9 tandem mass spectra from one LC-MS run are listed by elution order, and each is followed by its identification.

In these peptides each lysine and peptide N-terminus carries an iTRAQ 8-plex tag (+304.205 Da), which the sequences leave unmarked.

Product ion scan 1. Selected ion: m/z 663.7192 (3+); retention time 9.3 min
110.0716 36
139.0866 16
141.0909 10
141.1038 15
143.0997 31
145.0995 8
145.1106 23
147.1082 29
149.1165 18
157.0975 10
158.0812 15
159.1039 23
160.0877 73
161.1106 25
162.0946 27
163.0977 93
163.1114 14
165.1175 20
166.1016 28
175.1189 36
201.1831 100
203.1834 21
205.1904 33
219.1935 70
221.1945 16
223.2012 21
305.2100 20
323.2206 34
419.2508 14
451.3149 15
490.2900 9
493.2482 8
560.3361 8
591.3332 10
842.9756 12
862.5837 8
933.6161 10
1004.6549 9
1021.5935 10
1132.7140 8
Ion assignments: 110.0716 [Imm-H], 175.1189 [y1], 305.2100 [whole tag], 419.2508 [b1], 490.2900 [b2], 493.2482 [b6^2+], 591.3332 [b3], 862.5837 [y5], 933.6161 [y6], 1004.6549 [y7], 1132.7140 [y8]
Best match: NATHEQAAAALKR - probable
Molecular formula: C71[13C]14H145N27[15N]2O25
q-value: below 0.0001
Precursor neutral mass: 1988.136 Da

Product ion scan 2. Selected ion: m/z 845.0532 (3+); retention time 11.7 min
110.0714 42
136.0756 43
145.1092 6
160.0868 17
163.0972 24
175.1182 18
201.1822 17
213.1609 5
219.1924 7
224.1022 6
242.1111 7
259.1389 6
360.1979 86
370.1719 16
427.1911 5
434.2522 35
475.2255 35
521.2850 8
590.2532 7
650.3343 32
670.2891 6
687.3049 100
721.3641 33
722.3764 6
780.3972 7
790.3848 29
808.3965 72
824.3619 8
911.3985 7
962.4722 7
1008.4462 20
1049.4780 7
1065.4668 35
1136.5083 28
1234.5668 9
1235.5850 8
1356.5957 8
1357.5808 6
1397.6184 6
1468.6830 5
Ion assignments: 110.0714 [Imm-H], 136.0756 [Imm-Y], 175.1182 [y1], 224.1022 [int(SPG-H2O)], 242.1111 [int(SPG)], 360.1979 [y3], 370.1719 [int(PGSQ)], 427.1911 [int(PGSQG)], 434.2522 [b1], 475.2255 [y4], 521.2850 [b2], 590.2532 [y5], 650.3343 [b3], 687.3049 [y6], 721.3641 [b4], 780.3972 [a5], 790.3848 [b5-H2O], 808.3965 [b5], 824.3619 [y7], 911.3985 [y8], 962.4722 [b7], 1008.4462 [y9], 1065.4668 [y10], 1136.5083 [y11], 1356.5957 [y13], 1468.6830 [b12]
Best match: ESEASPGSQGYAGPSHPDDGQR - confident
Molecular formula: C97[13C]7H157N32[15N]O41
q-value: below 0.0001
Precursor neutral mass: 2532.138 Da

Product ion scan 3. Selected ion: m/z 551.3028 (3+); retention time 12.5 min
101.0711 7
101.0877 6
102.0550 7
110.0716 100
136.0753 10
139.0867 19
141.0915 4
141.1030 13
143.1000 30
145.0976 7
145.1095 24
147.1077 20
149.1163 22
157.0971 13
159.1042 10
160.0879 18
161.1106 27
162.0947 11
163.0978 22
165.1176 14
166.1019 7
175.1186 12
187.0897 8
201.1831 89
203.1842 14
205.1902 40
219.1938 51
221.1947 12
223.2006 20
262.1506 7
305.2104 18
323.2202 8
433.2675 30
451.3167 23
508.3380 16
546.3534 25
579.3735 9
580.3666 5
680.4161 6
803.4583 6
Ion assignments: 101.0711 [Imm-Q], 102.0550 [Imm-E], 110.0716 [Imm-H], 305.2104 [whole tag], 433.2675 [b1], 451.3167 [y1], 546.3534 [b2], 580.3666 [y2]
Best match: QLHEMEEK - confident
Molecular formula: C57[13C]14H118N18[15N]2O22S
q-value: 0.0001
Precursor neutral mass: 1650.887 Da

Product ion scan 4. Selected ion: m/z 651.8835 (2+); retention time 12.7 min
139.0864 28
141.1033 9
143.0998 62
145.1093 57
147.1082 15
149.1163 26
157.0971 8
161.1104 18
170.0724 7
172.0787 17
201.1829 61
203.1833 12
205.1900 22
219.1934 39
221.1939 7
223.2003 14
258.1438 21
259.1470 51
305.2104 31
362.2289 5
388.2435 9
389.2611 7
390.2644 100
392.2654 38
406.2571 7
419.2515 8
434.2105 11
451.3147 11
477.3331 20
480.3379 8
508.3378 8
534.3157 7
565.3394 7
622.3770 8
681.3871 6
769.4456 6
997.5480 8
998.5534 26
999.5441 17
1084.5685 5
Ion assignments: 305.2104 [whole tag], 406.2571 [b1], 451.3147 [y1], 508.3378 [y2], 534.3157 [b2], 622.3770 [y4], 681.3871 [b3], 769.4456 [y5]
Best match: TQFGGGK - probable
Molecular formula: C44[13C]14H95N15[15N]2O16
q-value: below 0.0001
Precursor neutral mass: 1301.752 Da

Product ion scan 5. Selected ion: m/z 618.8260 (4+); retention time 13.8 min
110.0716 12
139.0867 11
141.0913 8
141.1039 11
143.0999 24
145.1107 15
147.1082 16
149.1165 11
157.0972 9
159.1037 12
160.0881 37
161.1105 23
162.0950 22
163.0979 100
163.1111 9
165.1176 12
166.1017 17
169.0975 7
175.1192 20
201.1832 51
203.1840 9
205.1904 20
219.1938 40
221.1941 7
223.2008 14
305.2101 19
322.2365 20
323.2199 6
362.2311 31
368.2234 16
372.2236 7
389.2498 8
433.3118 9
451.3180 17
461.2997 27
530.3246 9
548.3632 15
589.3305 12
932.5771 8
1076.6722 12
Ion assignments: 175.1192 [y1], 305.2101 [whole tag], 362.2311 [b1], 372.2236 [y3-NH3], 389.2498 [y3], 433.3118 [a2], 461.2997 [b2], 530.3246 [b3-H2O], 589.3305 [y5]
Best match: GVSSSGGDGQDEAKAETIR - probable
Molecular formula: C87[13C]14H170N30[15N]2O39
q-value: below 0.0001
Precursor neutral mass: 2471.275 Da

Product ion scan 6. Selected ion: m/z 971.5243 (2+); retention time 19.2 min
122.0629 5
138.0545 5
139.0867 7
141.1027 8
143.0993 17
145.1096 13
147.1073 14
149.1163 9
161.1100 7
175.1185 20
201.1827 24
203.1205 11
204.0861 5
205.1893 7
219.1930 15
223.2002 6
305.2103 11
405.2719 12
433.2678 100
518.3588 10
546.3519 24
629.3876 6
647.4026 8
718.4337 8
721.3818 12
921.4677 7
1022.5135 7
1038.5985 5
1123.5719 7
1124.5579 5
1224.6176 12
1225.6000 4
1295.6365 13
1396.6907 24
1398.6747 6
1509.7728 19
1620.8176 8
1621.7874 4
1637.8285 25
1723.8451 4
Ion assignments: 175.1185 [y1], 305.2103 [whole tag], 405.2719 [a1], 433.2678 [b1], 518.3588 [a2], 546.3519 [b2], 629.3876 [b3-H2O], 647.4026 [b3], 718.4337 [b4], 721.3818 [y7], 921.4677 [y9], 1022.5135 [y10], 1123.5719 [y11], 1224.6176 [y12], 1295.6365 [y13], 1396.6907 [y14], 1509.7728 [y15]
Best match: QITATTTAESTSSLAR - confident
Molecular formula: C73[13C]7H140N23[15N]O31
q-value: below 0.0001
Precursor neutral mass: 1941.034 Da

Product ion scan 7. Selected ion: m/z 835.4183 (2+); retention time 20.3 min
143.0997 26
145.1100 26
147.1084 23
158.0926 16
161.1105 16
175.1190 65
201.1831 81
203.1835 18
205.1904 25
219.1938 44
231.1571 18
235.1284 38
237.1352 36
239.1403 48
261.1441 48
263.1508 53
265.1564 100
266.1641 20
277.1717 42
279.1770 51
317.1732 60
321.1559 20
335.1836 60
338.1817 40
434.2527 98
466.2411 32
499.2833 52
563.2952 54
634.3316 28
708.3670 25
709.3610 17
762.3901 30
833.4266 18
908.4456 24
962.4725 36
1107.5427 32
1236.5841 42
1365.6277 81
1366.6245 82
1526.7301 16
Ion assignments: 158.0926 [y1-NH3], 175.1190 [y1], 321.1559 [y2-NH3], 338.1817 [y2], 434.2527 [b1], 466.2411 [y3], 563.2952 [b2], 634.3316 [b3], 708.3670 [y5], 762.3901 [b4], 833.4266 [b5], 908.4456 [y7], 962.4725 [b6], 1107.5427 [y9], 1236.5841 [y10]
Best match: EEAQAEIEQYR - confident
Molecular formula: C64[13C]7H112N19[15N]O26
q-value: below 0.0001
Precursor neutral mass: 1668.822 Da

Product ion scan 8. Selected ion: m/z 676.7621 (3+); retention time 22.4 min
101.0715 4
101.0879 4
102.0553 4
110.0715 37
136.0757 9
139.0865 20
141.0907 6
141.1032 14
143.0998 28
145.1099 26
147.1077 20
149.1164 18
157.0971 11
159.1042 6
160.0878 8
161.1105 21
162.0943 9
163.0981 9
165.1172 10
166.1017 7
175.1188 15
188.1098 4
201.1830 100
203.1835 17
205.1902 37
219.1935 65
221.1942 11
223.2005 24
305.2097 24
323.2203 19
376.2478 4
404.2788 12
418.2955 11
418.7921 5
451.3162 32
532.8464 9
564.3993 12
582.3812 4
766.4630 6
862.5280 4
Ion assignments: 102.0553 [Imm-E], 305.2097 [whole tag], 404.2788 [b1], 418.7921 [b2^2+], 451.3162 [y1], 532.8464 [b4^2+], 564.3993 [y2], 582.3812 [b5^2+], 766.4630 [y4]
Best match: VKVEVVSDLK - probable
Molecular formula: C71[13C]21H162N21[15N]3O25
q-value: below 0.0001
Precursor neutral mass: 2027.264 Da

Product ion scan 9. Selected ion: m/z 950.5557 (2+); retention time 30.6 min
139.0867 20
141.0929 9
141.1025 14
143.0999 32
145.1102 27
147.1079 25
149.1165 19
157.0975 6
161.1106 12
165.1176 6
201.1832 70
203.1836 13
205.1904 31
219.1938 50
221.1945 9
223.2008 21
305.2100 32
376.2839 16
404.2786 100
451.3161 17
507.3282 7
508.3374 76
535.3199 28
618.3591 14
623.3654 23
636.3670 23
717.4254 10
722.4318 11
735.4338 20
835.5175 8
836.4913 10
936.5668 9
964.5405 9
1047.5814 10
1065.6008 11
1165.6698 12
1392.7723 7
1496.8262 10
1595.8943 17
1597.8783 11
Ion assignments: 305.2100 [whole tag], 376.2839 [a1], 404.2786 [b1], 451.3161 [y1], 507.3282 [a2], 508.3374 [y2], 535.3199 [b2], 618.3591 [b3-H2O], 623.3654 [y3], 636.3670 [b3], 717.4254 [b4-H2O], 722.4318 [y4], 735.4338 [b4], 835.5175 [y5], 836.4913 [b5], 936.5668 [y6], 964.5405 [b6], 1047.5814 [b7-H2O], 1165.6698 [y8], 1392.7723 [b10], 1496.8262 [y11]
Best match: VMTVTQTLVDGK - confident
Molecular formula: C69[13C]14H146N20[15N]2O25S
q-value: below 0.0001
Precursor neutral mass: 1899.097 Da

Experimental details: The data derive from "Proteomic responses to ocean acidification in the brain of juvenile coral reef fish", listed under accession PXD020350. Material from Acanthochromis polyacanthus was analysed. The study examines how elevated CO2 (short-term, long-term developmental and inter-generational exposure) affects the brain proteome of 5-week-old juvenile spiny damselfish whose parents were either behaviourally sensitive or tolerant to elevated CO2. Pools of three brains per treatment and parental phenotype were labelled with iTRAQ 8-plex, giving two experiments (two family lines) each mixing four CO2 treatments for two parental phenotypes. Sample conditions: material: whole brain; time: juvenile, 5 weeks old; extract: protein, tryptic peptides, SCX fractionated; mixed channels: control and elevated CO2 (short-term, long-term, inter-generational) for sensitive and tolerant parental phenotypes. Proteolysis was carried out with trypsin. Instrument = Q Exactive HF.